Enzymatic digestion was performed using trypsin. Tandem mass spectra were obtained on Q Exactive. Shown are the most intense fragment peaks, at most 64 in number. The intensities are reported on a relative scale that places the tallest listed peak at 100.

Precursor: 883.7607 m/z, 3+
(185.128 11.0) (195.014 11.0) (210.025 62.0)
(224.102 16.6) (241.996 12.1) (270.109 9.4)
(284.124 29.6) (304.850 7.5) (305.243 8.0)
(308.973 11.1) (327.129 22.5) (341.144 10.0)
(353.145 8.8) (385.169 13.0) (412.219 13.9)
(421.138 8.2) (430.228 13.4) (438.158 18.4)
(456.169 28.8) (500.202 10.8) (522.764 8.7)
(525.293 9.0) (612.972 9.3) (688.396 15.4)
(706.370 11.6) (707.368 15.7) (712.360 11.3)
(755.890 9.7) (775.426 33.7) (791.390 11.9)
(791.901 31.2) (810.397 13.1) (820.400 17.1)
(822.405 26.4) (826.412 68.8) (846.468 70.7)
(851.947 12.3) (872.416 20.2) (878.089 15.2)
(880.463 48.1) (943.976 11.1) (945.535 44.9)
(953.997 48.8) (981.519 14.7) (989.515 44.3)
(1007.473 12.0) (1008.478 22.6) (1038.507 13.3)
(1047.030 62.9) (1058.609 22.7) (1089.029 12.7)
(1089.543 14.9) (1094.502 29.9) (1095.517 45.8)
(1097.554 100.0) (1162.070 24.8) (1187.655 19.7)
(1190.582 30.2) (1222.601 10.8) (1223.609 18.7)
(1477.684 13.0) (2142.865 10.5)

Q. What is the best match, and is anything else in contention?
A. DGPGETDAFGNSEGKELVASGENKIK
Assignment confidence: 0.99

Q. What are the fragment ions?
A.
b3	270.11
int PGE	284.12
b4	327.13
int GPGE	341.14
int PGET	385.17
b5-H2O	438.16
b5	456.17
y6	688.40
y7	775.43
y24+++	826.41
y8	846.47
y16++	851.95
prec-NH3+++	878.09
y17++	880.46
y9	945.54
y18++	954.00
y19++	989.52
y20-NH3++	1038.51
y20++	1047.03
y10	1058.61
y21-NH3++	1089.03
y21++	1097.55
y22++	1162.07
y11	1187.66
y23++	1190.58